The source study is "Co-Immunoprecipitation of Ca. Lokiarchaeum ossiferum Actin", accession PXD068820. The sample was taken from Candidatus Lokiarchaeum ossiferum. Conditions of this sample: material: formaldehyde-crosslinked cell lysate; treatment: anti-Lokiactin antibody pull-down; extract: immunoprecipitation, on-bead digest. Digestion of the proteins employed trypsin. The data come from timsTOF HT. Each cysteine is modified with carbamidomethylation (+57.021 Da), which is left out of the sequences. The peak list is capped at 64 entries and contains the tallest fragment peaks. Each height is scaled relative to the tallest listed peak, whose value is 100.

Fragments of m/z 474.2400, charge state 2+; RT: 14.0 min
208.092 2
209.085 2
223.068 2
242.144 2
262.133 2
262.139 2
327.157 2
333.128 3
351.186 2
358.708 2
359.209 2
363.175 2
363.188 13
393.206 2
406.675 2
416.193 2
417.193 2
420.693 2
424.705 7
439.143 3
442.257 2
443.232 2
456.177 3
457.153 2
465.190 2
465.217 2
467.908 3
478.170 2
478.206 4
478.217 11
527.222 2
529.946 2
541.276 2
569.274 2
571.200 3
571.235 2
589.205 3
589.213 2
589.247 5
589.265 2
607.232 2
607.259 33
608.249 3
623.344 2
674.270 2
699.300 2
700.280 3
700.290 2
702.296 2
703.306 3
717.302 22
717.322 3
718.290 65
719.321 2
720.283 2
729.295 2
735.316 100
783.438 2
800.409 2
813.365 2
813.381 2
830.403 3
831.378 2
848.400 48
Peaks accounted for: [(262.14, "y2"), (363.19, "y3"), (478.22, "y4"), (607.26, "y5"), (735.32, "y6"), (848.40, "y7"), (424.71, "y7(2+)"), (589.25, "y5-18"), (717.30, "y6-18"), (718.29, "y6-17"), (831.38, "y7-17"), (416.19, "y7-17(2+)")]
Sequences that fit:
#1 VLQEDTDK	99%
Modifications: none
Monoisotopic mass: 946.4607 Da
Matched intensity: 74%
Bonds covered: 6 of 7
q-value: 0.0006
From protein: Pyruvate synthase subunit PorB (NEF87_002422, A0ABY6HTD5)
Residues: 288-295
Organism: Candidatus Lokiarchaeum
Neutral mass: 946.465 Da